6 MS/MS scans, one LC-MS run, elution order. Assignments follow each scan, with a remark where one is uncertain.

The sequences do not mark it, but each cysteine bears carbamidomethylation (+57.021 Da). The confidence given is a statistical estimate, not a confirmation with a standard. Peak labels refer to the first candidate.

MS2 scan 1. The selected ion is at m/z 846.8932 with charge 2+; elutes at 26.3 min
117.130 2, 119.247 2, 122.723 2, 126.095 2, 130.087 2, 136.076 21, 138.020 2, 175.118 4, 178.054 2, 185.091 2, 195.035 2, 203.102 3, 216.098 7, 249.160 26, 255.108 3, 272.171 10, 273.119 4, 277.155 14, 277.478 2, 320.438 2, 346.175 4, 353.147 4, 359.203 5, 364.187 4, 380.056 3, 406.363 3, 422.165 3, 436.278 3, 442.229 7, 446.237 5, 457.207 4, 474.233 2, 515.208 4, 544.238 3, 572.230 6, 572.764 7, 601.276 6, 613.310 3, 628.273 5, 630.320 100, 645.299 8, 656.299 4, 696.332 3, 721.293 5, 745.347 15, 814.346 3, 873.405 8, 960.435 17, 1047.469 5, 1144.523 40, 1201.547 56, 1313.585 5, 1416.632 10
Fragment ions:
ion	m/z
y1 +R	175.118
y2 +P	272.171
y3 +S	359.203
y4 +S	446.237
y6 +PS	630.320
y7 +D	745.347
y8 +Q	873.405
y9 +S	960.435
y10 +S	1047.469
y11 +P	1144.523
y11²⁺	572.764
y12 +G	1201.547
y12²⁺	601.276
y14 +SQ	1416.632
b2 +IY	277.155
b3 +S	364.187
y13-H2O²⁺	656.299
b3-H2O	346.175
b4-H2O	474.233
a2	249.160
PS internal	185.091
SQ internal	216.098
SQG-H2O internal	255.108
SQG internal	273.119
PSSQD internal	515.208
immonium Y	136.076
Hits:
1) IYSQGPSSQDPSSSPR [very high]

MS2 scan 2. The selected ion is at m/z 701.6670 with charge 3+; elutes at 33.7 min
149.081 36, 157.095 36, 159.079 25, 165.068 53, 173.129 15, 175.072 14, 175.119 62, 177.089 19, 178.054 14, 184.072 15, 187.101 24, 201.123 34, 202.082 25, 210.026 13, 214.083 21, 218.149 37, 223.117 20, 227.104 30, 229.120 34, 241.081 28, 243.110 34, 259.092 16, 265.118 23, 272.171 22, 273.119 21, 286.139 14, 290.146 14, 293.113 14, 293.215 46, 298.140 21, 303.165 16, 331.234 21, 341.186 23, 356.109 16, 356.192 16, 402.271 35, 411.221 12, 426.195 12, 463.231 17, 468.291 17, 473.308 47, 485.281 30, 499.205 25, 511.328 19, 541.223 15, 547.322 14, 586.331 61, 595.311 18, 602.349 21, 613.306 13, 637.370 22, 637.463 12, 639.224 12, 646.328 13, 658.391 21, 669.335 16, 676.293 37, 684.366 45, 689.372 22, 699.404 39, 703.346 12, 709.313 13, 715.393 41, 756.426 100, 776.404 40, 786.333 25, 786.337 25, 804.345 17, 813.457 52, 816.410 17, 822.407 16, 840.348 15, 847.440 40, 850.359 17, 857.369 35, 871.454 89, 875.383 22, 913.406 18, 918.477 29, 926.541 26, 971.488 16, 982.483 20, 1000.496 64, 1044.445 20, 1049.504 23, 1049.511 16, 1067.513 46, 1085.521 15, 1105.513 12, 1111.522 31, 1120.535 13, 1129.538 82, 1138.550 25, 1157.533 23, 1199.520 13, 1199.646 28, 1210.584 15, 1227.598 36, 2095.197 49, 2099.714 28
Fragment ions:
ion	m/z
y2 +AK	218.149
y3 +L	331.234
y4 +A	402.271
y5 +A	473.308
y6 +E	602.349
y7 +P	699.404
y8 +G	756.426
y9 +D	871.454
y10 +E	1000.496
y11 +E	1129.538
b2 +SS	175.072
b9	804.345
b10 +A	875.383
y2-NH3	201.123
y10-H2O	982.483
y11-H2O	1111.522
y12-H2O	1210.584
b3-H2O	214.083
b9-H2O	786.337
b10-H2O	857.369
NSA internal	273.119
PEA internal	298.140
Hits:
1) SSGVNSANSAVEEDGPEAALAK [very high]

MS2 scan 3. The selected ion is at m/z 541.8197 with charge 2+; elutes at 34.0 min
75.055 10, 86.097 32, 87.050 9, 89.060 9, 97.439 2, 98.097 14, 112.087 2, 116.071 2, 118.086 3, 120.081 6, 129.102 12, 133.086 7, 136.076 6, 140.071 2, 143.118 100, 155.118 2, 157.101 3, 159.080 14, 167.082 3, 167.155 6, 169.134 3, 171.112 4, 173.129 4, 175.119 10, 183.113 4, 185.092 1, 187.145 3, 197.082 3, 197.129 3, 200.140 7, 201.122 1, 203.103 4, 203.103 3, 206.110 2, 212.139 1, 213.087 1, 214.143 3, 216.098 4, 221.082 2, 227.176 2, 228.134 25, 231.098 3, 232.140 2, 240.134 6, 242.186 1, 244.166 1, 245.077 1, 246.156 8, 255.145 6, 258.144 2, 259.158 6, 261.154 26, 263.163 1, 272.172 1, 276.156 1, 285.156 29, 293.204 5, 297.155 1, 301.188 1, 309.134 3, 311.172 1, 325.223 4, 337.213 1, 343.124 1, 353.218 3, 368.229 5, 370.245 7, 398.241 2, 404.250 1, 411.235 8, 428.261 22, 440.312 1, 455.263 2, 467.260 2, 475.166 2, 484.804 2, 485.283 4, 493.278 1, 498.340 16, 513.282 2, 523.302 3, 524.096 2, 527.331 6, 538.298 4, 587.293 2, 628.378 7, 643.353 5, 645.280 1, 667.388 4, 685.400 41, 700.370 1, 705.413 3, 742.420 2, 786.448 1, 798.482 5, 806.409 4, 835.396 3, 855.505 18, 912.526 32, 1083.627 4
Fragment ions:
ion	m/z
y1 +R	175.119
y2 +P	272.172
y5 +DKL	628.378
y6 +G	685.400
y7 +L	798.482
b3 +VNA	285.156
b4 +L	398.241
b5 +G	455.263
y2-NH3	255.145
y3-NH3	368.229
y6-H2O	667.388
a4	370.245
immonium L/I	86.097
immonium R-NH3	112.087
Hits:
1) VNALGDKLPR [low]
2) VANLGDKLPR [low]

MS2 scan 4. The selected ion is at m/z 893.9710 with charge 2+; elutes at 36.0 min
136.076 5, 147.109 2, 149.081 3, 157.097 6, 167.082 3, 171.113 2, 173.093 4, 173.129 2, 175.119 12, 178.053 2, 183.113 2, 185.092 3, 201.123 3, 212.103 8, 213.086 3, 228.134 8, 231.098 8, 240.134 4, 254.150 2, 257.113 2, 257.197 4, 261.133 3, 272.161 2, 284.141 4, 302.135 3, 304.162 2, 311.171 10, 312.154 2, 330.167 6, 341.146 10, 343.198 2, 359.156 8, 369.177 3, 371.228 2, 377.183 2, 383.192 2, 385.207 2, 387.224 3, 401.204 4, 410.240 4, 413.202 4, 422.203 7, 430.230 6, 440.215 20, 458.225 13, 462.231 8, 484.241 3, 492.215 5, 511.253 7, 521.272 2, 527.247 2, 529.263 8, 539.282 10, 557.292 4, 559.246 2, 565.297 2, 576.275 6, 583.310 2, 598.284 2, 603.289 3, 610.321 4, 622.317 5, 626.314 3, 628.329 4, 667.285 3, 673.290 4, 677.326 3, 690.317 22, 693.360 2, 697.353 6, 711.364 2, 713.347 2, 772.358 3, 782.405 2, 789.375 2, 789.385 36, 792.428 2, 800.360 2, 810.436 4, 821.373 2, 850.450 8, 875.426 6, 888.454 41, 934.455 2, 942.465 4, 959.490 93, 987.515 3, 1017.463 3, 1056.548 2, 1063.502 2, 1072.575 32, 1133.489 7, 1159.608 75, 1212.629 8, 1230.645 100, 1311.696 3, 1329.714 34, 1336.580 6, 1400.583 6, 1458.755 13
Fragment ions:
ion	m/z
y1 +R	175.119
y2 +E	304.162
y4 +GT	462.231
y5 +N	576.275
y6 +N	690.317
y7 +V	789.385
y8 +V	888.454
y9 +A	959.490
y10 +I	1072.575
y11 +S	1159.608
y12 +A	1230.645
y13 +V	1329.714
y14 +E	1458.755
b2 +VG	157.097
b3 +A	228.134
b5 +TE	458.225
b6 +V	557.292
b7 +A	628.329
y5-NH3	559.246
y6-NH3	673.290
y7-NH3	772.358
y9-NH3	942.465
y12-H2O	1212.629
y13-H2O	1311.696
b4-H2O	311.171
b5-H2O	440.215
b6-H2O	539.282
b7-H2O	610.321
b8-H2O	697.353
b9-H2O	810.436
a5	430.230
VA internal	171.113
AT internal	173.093
SI-CO internal	173.129
SI-H2O internal	183.113
SI internal	201.123
TE-H2O internal	213.086
TE internal	231.098
ASI-H2O internal	254.150
ASI internal	272.161
ATE internal	302.135
TEV-H2O internal	312.154
TEV internal	330.167
ASIA internal	343.198
GATE internal	359.156
VASI internal	371.228
ATEV internal	401.204
Hits:
1) VGATEVASIAVVNNGTER [very high]

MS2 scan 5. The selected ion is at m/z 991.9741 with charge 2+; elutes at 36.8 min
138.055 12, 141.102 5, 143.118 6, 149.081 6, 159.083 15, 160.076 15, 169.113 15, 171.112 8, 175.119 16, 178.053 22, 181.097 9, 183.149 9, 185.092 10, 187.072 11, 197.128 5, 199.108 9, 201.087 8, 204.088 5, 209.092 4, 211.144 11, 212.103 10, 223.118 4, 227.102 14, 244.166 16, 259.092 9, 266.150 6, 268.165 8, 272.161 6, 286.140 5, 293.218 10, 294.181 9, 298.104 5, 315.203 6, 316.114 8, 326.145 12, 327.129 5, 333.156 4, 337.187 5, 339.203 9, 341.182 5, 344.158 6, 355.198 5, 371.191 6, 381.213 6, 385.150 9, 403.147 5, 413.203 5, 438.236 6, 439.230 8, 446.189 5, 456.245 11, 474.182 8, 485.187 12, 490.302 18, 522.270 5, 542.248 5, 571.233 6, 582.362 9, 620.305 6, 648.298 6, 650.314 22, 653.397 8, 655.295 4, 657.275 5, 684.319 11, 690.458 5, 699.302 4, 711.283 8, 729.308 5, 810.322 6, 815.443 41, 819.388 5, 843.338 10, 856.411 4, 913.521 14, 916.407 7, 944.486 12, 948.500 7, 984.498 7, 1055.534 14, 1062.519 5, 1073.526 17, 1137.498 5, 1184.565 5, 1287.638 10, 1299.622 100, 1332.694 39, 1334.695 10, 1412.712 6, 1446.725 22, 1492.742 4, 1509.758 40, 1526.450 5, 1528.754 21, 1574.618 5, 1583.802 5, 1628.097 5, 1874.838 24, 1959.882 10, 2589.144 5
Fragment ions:
ion	m/z
y2 +FK	294.181
y4 +PV	490.302
y7 +PNN	815.443
y8 +E	944.486
y9 +E	1073.526
y11 +PE	1299.622
y11²⁺	650.314
y12 +L	1412.712
y13 +P	1509.758
b5	474.182
b6 +P	571.233
b7 +L	684.319
y10-H2O	1184.565
y13-NH3	1492.742
b4-H2O	327.129
a5	446.189
GEE-H2O internal	298.104
GEE internal	316.114
PNN internal	326.145
SGEE internal	403.147
PEEE internal	485.187
PNNPV internal	522.270
Hits:
1) ASGEEPLPEEEPNNPVFK [high]

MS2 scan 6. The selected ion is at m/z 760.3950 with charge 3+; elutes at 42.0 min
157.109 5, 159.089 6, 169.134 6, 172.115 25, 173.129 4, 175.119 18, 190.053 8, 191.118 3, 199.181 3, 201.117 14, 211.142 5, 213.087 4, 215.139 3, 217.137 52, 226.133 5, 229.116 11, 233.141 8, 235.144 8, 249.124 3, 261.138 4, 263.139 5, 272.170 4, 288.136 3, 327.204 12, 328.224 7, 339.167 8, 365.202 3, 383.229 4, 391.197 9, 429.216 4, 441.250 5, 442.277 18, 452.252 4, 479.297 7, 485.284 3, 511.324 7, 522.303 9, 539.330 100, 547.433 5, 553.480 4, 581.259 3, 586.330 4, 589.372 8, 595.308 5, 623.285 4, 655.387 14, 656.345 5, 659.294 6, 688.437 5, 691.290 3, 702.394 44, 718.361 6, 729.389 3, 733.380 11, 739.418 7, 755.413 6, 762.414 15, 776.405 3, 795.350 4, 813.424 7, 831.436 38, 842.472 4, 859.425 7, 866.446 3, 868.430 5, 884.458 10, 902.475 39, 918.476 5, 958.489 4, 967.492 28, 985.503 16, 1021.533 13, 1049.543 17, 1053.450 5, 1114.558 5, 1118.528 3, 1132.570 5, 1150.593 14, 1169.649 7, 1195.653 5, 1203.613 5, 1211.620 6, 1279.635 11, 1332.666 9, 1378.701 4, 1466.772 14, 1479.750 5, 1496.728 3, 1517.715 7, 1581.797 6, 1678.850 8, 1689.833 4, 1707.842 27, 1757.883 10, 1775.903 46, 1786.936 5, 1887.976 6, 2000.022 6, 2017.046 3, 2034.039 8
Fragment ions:
ion	m/z
y1 +R	175.119
y10	1195.653
y13 +GVD	1466.772
y14 +D	1581.797
y15 +P	1678.850
y16 +P	1775.903
y18 +QL	2017.046
b2 +YV	263.139
b3 +Q	391.197
b15²⁺	831.436
y1-H2O	157.109
y16-H2O	1757.883
y18-NH3	2000.022
a2	235.144
Hits:
1) YVQLPPDGVDVDILHDATRR [high]
Likely also present: MIPTKPMTVETFAEYPPLGR (3+, m/z 760.06): y4 442.277, y5 539.330, y6 702.394, y8 902.475, y9 1049.543, y10 1150.593, y11 1279.635, y12 1378.701, y13 1479.750, y15 1707.842, y18 2034.039

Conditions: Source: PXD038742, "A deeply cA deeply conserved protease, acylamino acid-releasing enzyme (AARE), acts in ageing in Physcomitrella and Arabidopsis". The study examines the role of acylamino acid-releasing enzymes (AARE), proteases acting on oxidized proteins, in plant ageing in the moss Physcomitrella and in Arabidopsis. Proteomics here covers immunoprecipitations of Citrine-tagged PpAARE isoforms from Physcomitrella protonema to identify the tagged protein and its interaction partners, including other AARE isoforms. Conditions of this sample: organism: Physcomitrella patens. Digested with trypsin. Recorded on Q Exactive.